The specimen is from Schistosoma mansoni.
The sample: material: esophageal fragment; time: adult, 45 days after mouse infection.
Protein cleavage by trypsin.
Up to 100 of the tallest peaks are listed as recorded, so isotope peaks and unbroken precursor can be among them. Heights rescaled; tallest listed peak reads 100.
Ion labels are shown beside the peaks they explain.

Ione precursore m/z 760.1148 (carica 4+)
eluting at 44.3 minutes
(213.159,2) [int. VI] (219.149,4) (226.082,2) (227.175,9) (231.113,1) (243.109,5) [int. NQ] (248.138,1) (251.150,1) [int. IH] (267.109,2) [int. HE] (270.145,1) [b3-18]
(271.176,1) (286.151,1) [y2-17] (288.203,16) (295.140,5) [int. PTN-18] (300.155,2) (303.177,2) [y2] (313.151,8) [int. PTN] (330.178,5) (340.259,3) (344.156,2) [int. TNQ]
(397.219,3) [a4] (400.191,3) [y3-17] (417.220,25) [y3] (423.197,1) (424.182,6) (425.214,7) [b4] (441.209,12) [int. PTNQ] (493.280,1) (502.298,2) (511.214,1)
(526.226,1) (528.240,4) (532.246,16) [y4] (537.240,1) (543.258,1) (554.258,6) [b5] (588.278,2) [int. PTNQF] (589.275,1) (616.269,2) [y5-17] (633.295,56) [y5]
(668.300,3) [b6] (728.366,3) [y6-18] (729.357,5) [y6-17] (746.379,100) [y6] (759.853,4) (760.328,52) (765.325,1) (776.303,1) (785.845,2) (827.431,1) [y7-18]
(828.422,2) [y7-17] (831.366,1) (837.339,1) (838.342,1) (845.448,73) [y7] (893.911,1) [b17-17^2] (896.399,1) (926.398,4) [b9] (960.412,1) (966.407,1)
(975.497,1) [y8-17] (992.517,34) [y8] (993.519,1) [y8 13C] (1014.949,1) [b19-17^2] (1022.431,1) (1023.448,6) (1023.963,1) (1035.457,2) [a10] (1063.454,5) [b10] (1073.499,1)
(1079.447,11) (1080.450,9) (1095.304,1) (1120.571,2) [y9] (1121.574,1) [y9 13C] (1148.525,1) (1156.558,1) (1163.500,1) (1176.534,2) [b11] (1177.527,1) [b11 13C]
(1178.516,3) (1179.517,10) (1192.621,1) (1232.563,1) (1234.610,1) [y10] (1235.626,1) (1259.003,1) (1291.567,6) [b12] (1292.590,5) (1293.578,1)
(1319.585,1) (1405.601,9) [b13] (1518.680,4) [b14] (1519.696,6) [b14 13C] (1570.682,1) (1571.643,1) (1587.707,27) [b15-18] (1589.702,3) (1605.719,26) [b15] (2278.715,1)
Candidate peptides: {"SSIHENSGNHLDNLSPTNQFVITDNQR": "99%"}
Chemical formula: C126H197N41O47; Precursor error: +0.5 ppm; Backbone bonds with an ion: 19 of 26; Protein's organism: Schistosoma mansoni; Order not fixed by the main ion series: S1-H4, S7-N9, P16-T17, Q26-R27